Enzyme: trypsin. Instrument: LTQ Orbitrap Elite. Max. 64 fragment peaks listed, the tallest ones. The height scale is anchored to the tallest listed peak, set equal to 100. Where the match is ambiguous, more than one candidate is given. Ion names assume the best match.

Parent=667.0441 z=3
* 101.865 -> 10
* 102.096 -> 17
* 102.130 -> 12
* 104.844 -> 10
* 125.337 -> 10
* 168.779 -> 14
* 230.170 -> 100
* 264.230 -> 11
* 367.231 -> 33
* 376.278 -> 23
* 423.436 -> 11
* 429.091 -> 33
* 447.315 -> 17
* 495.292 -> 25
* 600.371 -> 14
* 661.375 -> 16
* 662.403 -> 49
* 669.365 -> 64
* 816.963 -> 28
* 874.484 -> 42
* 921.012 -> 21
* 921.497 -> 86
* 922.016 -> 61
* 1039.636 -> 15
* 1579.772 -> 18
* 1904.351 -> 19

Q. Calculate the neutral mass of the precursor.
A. It is 1998.110 Da, since (m/z − 1.00728) × 3 gives that value.

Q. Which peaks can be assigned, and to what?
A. 376.278 (y1 +K[+229.1629]); 447.315 (y2 +A); 662.403 (y4 +SQ); 874.484 (y6 +PD); 816.963 (y11 2+); 367.231 (b1 +[+229.1629]-H); 495.292 (b2 +Q); 669.365 (b8 2+); 661.375 (parent-NH3 3+); 230.170 (intact tag)

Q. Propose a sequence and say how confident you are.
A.
1. [+229.1629]-HQGESK[+229.1629]PDSQAK[+229.1629], 0.99